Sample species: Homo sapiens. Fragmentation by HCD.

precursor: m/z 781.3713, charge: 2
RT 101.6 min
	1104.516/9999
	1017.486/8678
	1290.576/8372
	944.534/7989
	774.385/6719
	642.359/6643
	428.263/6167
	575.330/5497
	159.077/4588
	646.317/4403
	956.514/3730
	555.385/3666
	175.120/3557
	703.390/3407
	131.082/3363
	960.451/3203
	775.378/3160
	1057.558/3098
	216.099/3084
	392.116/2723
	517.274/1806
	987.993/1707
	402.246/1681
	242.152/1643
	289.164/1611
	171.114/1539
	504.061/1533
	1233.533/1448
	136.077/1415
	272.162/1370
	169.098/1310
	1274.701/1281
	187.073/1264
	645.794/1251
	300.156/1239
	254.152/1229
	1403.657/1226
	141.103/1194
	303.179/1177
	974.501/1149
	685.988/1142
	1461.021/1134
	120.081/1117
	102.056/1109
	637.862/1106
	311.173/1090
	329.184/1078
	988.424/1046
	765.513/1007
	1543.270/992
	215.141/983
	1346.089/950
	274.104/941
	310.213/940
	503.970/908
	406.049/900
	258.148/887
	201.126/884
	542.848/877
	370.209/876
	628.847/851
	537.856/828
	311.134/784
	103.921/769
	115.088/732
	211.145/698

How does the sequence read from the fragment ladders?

The precursor ion (m/z 781.3713, charge 2+) has a neutral mass of 1560.728 Da.

y-ion series, C-terminus onward, starting at 19.018 (water plus a proton):
y1 175.120: +156.102 = R
y2 289.164: +114.044 = N
y3 402.246: +113.082 = L/I
y4 517.274: +115.028 = D
y5 646.317: +129.043 = E
y6 774.385: +128.068 = Q
y7 960.451: +186.066 = W
y8 1017.486: +57.035 = G
y9 1104.516: +87.030 = S
y(n) 1290.576: +186.060 = tentatively W, or A + D, or E + G, order unknown
y(n) 1403.657: +113.081 = L/I
Remainder from the last y ion to MH+: 158.08 = tentatively A + S, or G + T, order unknown

Reading from the N-terminal end, the b series starts at a proton (1.007):
b2 159.077: +158.070 = tentatively A + S, or G + T, order unknown
b3 272.162: +113.085 = L/I
b4 329.184: +57.022 = G

Given the precursor mass, the b ion at 329.184 and the y ion at 1104.516 break bonds that are 129.04 apart: E

Reading, N- to C-terminus: (158.070 Da)LGESGWQEDLNR (unresolved stretches are given as masses). Leu and Ile weigh the same, so both are written L.

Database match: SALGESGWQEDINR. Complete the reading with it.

158.070: SA, 158.069 by calculation
The whole peptide comes to 1560.717 Da, against 1560.728 measured.

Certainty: 0.99
Ion assignments:
1104.516,y9
1017.486,y8
1290.576,y11
774.385,y6
159.077,b2
646.317,y5
175.120,y1
131.082,a2
960.451,y7
517.274,y4
402.246,y3
242.152,int ALG
289.164,y2
171.114,int LG
1233.533,y10
272.162,b3
187.073,int GE
645.794,y11++
300.156,int LGE
254.152,b3-H2O
1403.657,y12
102.056,E immonium
311.173,b4-H2O
329.184,b4
274.104,int GES